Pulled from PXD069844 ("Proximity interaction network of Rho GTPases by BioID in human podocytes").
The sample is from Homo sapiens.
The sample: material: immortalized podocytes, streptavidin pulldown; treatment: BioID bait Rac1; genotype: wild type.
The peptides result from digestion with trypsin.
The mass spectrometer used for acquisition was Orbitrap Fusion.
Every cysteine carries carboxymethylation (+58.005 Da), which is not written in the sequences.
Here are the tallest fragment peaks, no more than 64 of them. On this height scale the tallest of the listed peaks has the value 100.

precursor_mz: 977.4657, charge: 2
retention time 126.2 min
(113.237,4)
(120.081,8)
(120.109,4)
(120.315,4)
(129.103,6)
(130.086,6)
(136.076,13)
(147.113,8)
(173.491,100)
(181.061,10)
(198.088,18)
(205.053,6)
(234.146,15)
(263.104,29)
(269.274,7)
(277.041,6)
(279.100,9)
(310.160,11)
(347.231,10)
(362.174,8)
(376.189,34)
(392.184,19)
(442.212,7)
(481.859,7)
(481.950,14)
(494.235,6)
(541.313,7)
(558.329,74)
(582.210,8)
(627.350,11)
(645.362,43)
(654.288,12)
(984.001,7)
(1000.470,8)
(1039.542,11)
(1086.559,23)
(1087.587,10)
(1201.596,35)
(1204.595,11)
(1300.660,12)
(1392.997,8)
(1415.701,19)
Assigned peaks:
120.08: imm. F
129.10: y1-H2O
130.09: y1-NH3
136.08: imm. Y
147.11: y1
234.15: y2
263.10: b2
279.10: int(YD)
347.23: y3
376.19: b3
392.18: int(DLY)
442.21: int(SK[+226.0776])
558.33: y5
627.35: y6-H2O
645.36: y6
654.29: b5
1086.56: y8
1201.60: y9
1300.66: y10
1415.70: y11
Ranking:
1. FDLYDVDSK[+226.0776]SPNLSK (90%)
Calculated monoisotopic mass: 1952.9190 Da
Explained intensity: 59%
Backbone bonds with an ion: 11 of 14
From protein: Copine-8 (CPNE8, Q86YQ8)
Location: 95-109
Taxon: Homo sapiens